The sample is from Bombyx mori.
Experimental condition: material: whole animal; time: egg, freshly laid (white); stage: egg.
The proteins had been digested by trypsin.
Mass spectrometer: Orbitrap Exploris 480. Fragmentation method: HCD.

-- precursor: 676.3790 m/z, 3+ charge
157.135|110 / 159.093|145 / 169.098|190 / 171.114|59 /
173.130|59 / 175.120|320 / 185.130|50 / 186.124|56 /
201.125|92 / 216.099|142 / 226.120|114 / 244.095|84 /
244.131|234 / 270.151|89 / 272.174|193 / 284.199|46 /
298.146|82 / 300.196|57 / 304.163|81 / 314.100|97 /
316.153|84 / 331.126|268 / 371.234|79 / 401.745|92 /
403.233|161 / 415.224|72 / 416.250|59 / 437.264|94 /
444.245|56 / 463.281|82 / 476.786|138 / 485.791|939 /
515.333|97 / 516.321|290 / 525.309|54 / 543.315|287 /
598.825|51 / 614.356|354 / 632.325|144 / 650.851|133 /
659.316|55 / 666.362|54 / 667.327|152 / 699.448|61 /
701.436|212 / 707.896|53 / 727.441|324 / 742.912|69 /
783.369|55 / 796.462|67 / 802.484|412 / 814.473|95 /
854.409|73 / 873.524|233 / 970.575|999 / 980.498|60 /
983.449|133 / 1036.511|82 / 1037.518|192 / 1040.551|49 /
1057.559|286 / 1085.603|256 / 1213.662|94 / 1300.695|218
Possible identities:
1. KDSLVAISQDPATK(cam)IVER (highly likely, 90%)
Modifications: carbamidomethylation on K14
Precursor mass error: +4.6 ppm
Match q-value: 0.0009
Annotation: 157.135 internal-AI-CO; 169.098 internal-PA; 171.114 internal-VA; 173.130 internal-SL-CO; 175.120 y1; 185.130 internal-AI; 201.125 internal-SL; 216.099 internal-SQ; 226.120 b2-H2O; 244.095 internal-QD; 244.131 b2; 284.199 internal-LVA; 300.196 internal-SLV; 304.163 y2; 316.153 internal-DSL; 331.126 internal-SQD; 371.234 internal-SLVA; 401.745 y6++; 403.233 y3; 415.224 internal-DSLV; 416.250 a4; 437.264 y7++; 444.245 b4; 476.786 y8-H2O++; 485.791 y8++; 516.321 y4; 525.309 b5-H2O; 543.315 b5; 598.825 y10-NH3++; 614.356 b6; 650.851 y11++; 699.448 a7; 701.436 y5; 727.441 b7; 742.912 y13++; 796.462 b8-H2O; 802.484 y6; 814.473 b8; 873.524 y7; 970.575 y8; 1057.559 b10; 1085.603 y9; 1213.662 y10; 1300.695 y11